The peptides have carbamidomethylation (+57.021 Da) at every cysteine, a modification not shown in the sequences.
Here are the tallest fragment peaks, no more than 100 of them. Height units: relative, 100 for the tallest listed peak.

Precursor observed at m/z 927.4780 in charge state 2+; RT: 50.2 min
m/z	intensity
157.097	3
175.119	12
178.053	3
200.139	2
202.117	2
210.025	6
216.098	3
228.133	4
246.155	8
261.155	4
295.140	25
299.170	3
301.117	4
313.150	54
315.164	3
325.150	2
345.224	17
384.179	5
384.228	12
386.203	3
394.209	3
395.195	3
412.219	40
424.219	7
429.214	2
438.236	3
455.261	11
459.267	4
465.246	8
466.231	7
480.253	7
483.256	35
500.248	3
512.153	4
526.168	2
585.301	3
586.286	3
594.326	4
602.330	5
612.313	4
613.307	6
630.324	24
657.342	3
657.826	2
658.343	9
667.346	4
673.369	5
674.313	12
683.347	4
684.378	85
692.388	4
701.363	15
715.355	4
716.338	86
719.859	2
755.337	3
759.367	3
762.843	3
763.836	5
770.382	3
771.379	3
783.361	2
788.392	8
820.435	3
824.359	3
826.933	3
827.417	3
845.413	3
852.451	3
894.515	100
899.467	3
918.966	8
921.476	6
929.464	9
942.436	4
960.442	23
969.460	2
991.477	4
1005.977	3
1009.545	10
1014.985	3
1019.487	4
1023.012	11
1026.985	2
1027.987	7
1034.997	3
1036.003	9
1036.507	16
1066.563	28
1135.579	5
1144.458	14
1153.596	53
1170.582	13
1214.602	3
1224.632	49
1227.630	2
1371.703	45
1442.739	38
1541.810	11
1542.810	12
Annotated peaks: 175.119 is y1+; 246.155 is y2+; 345.224 is y3+; 459.267 is y4+; 684.378 is y6+; 894.515 is y8+; 1009.545 is y9+; 1066.563 is y10+; 1153.596 is y11+; 1224.632 is y12+; 1371.703 is y13+; 1442.739 is y14+; 1541.810 is y15+; 313.150 is b3+; 412.219 is b4+; 483.256 is b5+; 630.324 is b6+; 701.363 is b7+; 788.392 is b8+; 845.413 is b9+; 960.442 is b10+; 1170.582 is b12+; 667.346 is y6-NH3+; 1135.579 is y11-H2O+; 295.140 is b3-H2O+; 394.209 is b4-H2O+; 395.195 is b4-NH3+; 465.246 is b5-H2O+; 466.231 is b5-NH3+; 612.313 is b6-H2O+; 683.347 is b7-H2O+; 770.382 is b8-H2O+; 942.436 is b10-H2O+; 157.097 is a2+; 455.261 is a5+; 602.330 is a6+; 673.369 is a7+; 918.966 is p-NH3++; 200.139 is int QV-CO; 216.098 is int SQ; 228.133 is int QV; 299.170 is int QVA; 315.164 is int SQV; 386.203 is int SQVA; 1542.810 is y15+ iso1
ID: PSQVAFASGDPIPQNVAR (0.99)
Mods: none; Calculated monoisotopic mass: 1852.9432 Da; Intensity explained: 70%; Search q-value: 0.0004; Source protein: Sll1873 protein (sll1873, P74135); Location: 83-100; Measured neutral mass: 1852.941 Da; Specificity: one end was not made by the enzyme

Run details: Sampled organism(s): Synechocystis sp. PCC 6803 substr. GT-S. The protease used was trypsin. For these measurements the instrument was Q Exactive HF.